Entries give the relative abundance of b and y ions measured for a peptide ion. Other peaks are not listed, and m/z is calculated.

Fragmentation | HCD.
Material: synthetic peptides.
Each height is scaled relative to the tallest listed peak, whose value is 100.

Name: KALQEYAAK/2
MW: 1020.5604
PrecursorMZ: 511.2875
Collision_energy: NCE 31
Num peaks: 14
147.113 71 y1
200.139 25 b2
218.150 54 y2
289.187 29 y3
313.223 11 b3
452.250 32 y4
570.325 21 b5
581.293 29 y5
709.352 36 y6
733.388 21 b6
804.425 43 b7
822.436 89 y7
875.462 36 b8
893.473 100 y8

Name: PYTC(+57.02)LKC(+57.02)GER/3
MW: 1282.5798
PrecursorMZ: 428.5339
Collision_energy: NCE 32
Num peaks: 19
175.119 23 y1
261.123 12 b2
304.162 3 y2
325.158 7 y5^2+
361.183 28 y3
362.171 11 b3
381.700 5 y6^2+
461.715 41 y7^2+
462.209 16 b7^2+
512.239 70 y8^2+
521.214 100 y4
593.771 45 y9^2+
635.286 2 b5
649.309 64 y5
762.393 44 y6
763.381 14 b6
922.423 32 y7
923.411 12 b7
1023.471 7 y8

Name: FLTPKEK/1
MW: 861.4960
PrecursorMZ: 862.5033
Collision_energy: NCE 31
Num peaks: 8
261.160 3 b2
276.155 6 y2
362.207 4 b3
404.250 4 y3
501.303 100 y4
602.351 20 y5
715.435 2 y6
716.398 19 b6

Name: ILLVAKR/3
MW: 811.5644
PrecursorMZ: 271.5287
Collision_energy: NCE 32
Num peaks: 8
175.119 79 y1
227.175 15 b2
237.163 5 y4^2+
293.705 3 y5^2+
303.214 12 y2
374.251 65 y3
473.319 100 y4
586.404 32 y5

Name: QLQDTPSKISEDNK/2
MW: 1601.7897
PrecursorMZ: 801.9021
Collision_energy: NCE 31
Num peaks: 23
147.113 19 y1
242.150 27 b2
261.156 60 y2
370.208 13 b3
376.183 14 y3
485.235 8 b4
505.225 8 y4
509.264 6 y9^2+
559.788 16 y10^2+
586.283 7 b5
592.257 45 y5
681.331 18 y12^2+
705.341 20 y6
728.849 8 b13^2+
737.873 14 y13^2+
833.436 7 y7
920.468 7 y8
1011.547 8 b9
1017.521 100 y9
1118.569 35 y10
1233.596 38 y11
1342.649 10 b12
1361.654 15 y12

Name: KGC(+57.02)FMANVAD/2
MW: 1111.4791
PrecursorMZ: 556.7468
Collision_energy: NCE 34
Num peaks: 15
134.045 35 y1
186.124 7 b2
205.082 43 y2
304.150 2 y3
312.635 5 b5^2+
346.154 5 b3
348.154 8 b6^2+
405.175 5 b7^2+
454.710 10 b8^2+
493.223 14 b4
624.263 28 b5
695.300 32 b6
809.343 100 b7
908.412 35 b8
979.449 2 b9

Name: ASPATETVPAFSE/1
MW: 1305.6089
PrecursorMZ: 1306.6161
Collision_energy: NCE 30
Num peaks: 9
256.129 8 b3
327.166 8 b4
382.161 19 y3
428.214 6 b5
550.251 100 y5
557.257 7 b6
649.319 13 y6
658.304 13 b7
757.373 10 b8

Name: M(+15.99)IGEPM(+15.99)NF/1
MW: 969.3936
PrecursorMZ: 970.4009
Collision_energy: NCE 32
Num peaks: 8
261.127 9 b2
280.129 4 y2
318.148 6 b3
427.165 9 y3
447.191 8 b4
524.217 100 y4
544.244 2 b5
691.279 2 b6

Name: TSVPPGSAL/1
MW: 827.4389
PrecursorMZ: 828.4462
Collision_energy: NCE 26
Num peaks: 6
385.208 1 b4
444.245 2 y5
541.298 100 y6
626.314 3 b7
640.366 5 y7
697.352 3 b8